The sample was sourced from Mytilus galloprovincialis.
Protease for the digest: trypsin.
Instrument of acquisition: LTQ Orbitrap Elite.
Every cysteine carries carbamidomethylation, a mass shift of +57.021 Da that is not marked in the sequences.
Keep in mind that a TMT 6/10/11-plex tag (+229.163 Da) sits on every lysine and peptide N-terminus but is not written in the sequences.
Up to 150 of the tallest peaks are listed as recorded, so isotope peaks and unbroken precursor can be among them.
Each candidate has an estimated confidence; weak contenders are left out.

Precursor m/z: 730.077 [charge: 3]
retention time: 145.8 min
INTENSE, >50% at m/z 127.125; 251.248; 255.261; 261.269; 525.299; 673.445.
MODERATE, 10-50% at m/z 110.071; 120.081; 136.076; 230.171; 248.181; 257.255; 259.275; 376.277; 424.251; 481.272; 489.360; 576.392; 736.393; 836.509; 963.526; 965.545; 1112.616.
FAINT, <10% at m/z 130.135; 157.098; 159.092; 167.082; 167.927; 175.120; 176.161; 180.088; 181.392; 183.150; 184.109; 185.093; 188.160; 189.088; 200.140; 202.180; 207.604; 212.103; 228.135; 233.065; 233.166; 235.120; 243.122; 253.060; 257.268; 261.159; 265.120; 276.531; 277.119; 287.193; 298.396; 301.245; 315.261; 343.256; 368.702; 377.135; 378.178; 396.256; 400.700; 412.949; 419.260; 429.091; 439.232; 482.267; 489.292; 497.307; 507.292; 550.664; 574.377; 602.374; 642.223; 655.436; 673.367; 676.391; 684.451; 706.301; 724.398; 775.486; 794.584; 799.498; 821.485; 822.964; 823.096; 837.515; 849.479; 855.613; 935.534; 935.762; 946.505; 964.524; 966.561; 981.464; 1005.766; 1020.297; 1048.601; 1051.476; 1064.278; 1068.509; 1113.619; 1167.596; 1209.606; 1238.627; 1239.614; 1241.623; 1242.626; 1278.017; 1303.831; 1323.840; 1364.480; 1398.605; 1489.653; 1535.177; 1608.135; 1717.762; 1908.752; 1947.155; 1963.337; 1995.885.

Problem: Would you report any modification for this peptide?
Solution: No.

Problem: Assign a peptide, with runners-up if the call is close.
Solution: GHTPNINIFEYPSLK
Confidence in the match: 99%

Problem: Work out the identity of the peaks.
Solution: imm(H) 110.071 | imm(F) 120.081 | reporter 127.125 | reporter 130.135 | imm(Y) 136.076 | internal-PS-CO 157.098 | internal-PS-H2O 167.082 | internal-PN-CO 184.109 | internal-PS 185.093 | internal-NI-CO 200.140 | internal-PN 212.103 | internal-NI 228.135 | tag ion 230.171 | internal-IF-CO 233.166 | internal-IF 261.159 | internal-FE 277.119 | b1+ 287.193 | b5++ 368.702 | y1+ 376.277 | a2+ 396.256 | b2+ 424.251 | internal-PNIN 439.232 | b7++ 482.267 | y2+ 489.360 | a3+ 497.307 | b3-H2O+ 507.292 | b3+ 525.299 | y3+ 576.392 | y4-H2O+ 655.436 | y4+ 673.445 | prec-NH3+++ 724.398 | b5+ 736.393 | a6+ 821.485 | y5+ 836.509 | y5+ isotope 837.515 | b6+ 849.479 | b7-NH3+ 946.505 | b7+ 963.526 | b7+ isotope 964.524 | y6+ 965.545 | y7+ 1112.616 | y7+ isotope 1113.619

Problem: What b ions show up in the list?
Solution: b1, b2, b3, b5, b6 and b7.

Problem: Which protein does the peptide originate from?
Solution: Cilia- and flagella-associated protein 44 (MGAL_10B009366, A0A8B6HGZ8), residues 120 to 134; the same sequence is also encoded elsewhere (other genes: 1).